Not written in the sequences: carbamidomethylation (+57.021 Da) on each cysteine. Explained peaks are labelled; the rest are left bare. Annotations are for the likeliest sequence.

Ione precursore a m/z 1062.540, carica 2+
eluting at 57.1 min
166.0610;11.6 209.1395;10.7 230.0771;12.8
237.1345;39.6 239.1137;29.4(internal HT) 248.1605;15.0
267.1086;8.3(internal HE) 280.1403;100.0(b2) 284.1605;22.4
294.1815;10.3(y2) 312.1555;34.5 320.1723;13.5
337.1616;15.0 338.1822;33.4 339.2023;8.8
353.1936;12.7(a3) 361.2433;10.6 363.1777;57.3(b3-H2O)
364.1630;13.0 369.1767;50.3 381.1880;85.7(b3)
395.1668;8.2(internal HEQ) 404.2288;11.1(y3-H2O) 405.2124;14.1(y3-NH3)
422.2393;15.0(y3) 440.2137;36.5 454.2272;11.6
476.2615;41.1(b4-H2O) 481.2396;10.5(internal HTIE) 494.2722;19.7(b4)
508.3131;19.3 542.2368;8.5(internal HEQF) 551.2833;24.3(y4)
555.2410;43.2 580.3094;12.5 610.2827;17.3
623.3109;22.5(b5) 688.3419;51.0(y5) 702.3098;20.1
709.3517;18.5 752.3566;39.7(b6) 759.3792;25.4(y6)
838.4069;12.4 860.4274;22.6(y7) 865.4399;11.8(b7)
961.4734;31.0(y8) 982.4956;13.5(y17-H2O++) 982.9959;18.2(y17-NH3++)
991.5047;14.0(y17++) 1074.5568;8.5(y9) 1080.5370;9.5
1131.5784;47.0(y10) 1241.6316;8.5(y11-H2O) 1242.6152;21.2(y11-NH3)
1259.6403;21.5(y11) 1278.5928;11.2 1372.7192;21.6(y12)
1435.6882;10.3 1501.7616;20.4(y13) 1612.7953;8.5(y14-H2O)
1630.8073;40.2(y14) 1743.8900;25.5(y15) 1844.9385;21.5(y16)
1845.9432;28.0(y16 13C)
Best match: [+43.0058]-VHTIEEIQGLTTAHEQFK, 99%
Mods: carbamylation on the N-terminus
Formula: C93H146N26O31
Theoretical neutral mass: 2123.0647 Da
Source protein: Alpha-actinin-1 (ACTN1, P12814)
Residues: 538-555
Stretches of unproven order: F17-K18

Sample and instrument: Species sampled: Homo sapiens. Ion dissociation was performed by HCD.